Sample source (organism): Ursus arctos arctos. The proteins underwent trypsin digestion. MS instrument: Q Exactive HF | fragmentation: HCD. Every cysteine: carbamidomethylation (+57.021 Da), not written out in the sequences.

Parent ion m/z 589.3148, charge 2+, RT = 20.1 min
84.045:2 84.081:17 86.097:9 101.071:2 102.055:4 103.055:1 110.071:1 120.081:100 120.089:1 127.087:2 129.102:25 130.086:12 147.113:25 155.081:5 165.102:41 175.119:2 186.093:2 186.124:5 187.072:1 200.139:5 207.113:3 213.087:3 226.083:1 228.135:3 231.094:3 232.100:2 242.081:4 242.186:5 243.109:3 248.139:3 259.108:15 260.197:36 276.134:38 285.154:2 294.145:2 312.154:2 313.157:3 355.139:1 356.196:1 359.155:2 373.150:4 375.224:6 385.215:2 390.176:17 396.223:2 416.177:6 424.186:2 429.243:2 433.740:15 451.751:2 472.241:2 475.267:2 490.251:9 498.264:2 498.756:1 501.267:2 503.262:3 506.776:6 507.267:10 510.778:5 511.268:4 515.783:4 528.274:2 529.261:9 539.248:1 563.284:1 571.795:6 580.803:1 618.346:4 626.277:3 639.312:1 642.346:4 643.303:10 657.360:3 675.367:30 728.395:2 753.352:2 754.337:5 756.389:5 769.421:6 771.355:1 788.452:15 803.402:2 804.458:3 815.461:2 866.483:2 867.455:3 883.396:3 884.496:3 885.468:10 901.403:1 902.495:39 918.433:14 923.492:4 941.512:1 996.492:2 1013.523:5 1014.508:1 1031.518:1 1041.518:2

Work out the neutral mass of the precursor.
1176.615 Da. Working: subtract the proton mass 1.00728 from the m/z, then multiply by 2.

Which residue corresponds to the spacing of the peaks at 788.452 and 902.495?
They sit 114.043 apart, and that matches asparagine (N) (residue mass 114.043).

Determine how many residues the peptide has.
It has 10 residues.

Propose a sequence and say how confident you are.
FQNLGKDDLK (very strong, 99%)

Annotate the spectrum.
F immonium at 120.081, y8 at 902.495, b2 at 276.134, y2 at 260.197, y6 at 675.367, y1 at 147.113, y1-H2O at 129.102, K-NH3 immonium at 84.081, b3 at 390.176, y7 at 788.452, b2-NH3 at 259.108, b8 at 918.433, y1-NH3 at 130.086, y9-NH3(2+) at 507.267, y8-NH3 at 885.468, L/I immonium at 86.097, y4 at 490.251, y3 at 375.224, internal GKDD at 416.177, y9-H2O(2+) at 506.776, y2-H2O at 242.186, internal NL-CO at 200.139, internal GK at 186.124, y5 at 618.346, b3-NH3 at 373.150, y9(2+) at 515.783, internal QN at 243.109, internal NL at 228.135, b4 at 503.262, y6-H2O at 657.360, a2 at 248.139, a4 at 475.267, Q-NH3 immonium at 84.045, y8(2+) at 451.751, Q immonium at 101.071, y4-H2O at 472.241, internal NLG at 285.154, b7 at 803.402, internal KDD at 359.155, parent-NH3(2+) at 580.803, b9 at 1031.518, internal QNL at 356.196, b8-NH3 at 901.403

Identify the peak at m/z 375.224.
m/z 375.224 = y3; the last 3 residues (DLK), charge 1+.

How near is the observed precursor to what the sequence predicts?
With a calculated m/z of 589.3142, the error comes to +1.0 ppm.